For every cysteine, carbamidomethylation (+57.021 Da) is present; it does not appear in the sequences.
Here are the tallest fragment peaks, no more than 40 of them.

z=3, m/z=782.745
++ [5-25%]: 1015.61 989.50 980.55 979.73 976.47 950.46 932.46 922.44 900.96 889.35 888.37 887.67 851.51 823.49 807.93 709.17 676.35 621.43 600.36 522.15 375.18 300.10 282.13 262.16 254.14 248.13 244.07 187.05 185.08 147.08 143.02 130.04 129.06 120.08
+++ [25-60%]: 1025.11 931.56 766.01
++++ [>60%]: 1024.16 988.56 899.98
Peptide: EGIANSEDIGRDLSSVQTLITK
Conf.: 99%
Runners-up: none in contention
Elemental formula: C98H168N28O38 | Intensity explained: 48% | Bond coverage: 10 of 21 | Species: Exaiptasia diaphana | Order taken from the database: E1-G2, I9-L13, S14-I20
Labelled peaks: y1 = 147.08; y2 = 248.13; y9 = 976.47; y14(2+) = 766.01; y15(2+) = 823.49; y16(2+) = 888.37; y17(2+) = 931.56; y18(2+) = 988.56; y19(2+) = 1024.16; b2 = 187.05; b3 = 300.10; y1-18 = 129.06; y18-18(2+) = 979.73; b3-18 = 282.13

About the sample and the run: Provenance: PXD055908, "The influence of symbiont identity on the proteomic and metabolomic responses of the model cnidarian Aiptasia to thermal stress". Species: Exaiptasia diaphana. Experimental condition: material: host tissue fraction (symbionts removed). The protein sample was treated with trypsin for digestion. Peptides were fragmented with HCD and the spectra were recorded on Orbitrap Fusion Lumos. Fragment tolerance: 0.5 m/z.